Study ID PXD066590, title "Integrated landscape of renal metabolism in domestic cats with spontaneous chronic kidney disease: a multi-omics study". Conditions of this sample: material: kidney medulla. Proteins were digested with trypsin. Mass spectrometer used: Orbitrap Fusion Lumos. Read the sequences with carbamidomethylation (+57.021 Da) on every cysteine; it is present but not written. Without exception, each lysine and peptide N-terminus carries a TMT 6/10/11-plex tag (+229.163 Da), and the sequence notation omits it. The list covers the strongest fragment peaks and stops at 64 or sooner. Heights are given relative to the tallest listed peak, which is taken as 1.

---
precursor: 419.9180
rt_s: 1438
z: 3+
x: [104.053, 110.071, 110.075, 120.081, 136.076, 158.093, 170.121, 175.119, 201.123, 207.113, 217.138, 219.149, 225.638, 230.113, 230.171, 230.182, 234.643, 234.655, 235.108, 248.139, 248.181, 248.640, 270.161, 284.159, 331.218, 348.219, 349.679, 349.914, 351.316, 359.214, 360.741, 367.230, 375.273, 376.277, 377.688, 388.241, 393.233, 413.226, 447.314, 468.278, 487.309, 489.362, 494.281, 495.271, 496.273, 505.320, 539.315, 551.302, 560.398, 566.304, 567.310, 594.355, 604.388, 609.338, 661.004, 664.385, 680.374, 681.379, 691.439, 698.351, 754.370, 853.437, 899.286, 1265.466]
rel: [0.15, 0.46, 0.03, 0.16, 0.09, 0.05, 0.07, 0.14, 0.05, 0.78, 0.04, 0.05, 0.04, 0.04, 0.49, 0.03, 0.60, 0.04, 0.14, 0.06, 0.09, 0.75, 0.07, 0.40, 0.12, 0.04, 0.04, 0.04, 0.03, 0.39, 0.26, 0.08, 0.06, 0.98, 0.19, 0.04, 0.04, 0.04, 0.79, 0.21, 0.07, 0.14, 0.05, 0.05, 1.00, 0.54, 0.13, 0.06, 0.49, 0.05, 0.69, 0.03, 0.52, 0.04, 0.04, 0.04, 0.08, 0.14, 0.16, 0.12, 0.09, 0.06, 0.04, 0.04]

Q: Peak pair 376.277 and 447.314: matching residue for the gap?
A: The distance between the peaks is 71.037, which fits the residue mass of alanine (A), 71.037.

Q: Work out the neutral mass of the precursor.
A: 1256.732 Da = 3 × (m/z − 1.00728).

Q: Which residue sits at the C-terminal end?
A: Lysine (K).

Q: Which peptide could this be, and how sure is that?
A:
#1 EHAMLAK | 99%

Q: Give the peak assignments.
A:
- b(2)+, 496.273
- y(1)+, 376.277
- y(2)+, 447.314
- b(2)++, 248.640
- b(3)+, 567.310
- intact tag, 230.171
- y(3)+, 560.398
- immonium H, 110.071
- b(3)++, 284.159
- b(1)+, 359.214
- a(2)+, 468.278
- y(4)+, 691.439
- immonium M, 104.053
- a(3)+, 539.315
- b(4)+, 698.351
- a(1)+, 331.218
- b(4)++, 349.679

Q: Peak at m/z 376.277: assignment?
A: The ion y(1)+ gives the peak at m/z 376.277; it corresponds to the last residue (K), charge 1+.

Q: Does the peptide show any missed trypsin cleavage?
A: No missed cleavages.

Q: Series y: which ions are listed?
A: y1, y2, y3 and y4.

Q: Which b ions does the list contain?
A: b1, b2, b3 and b4.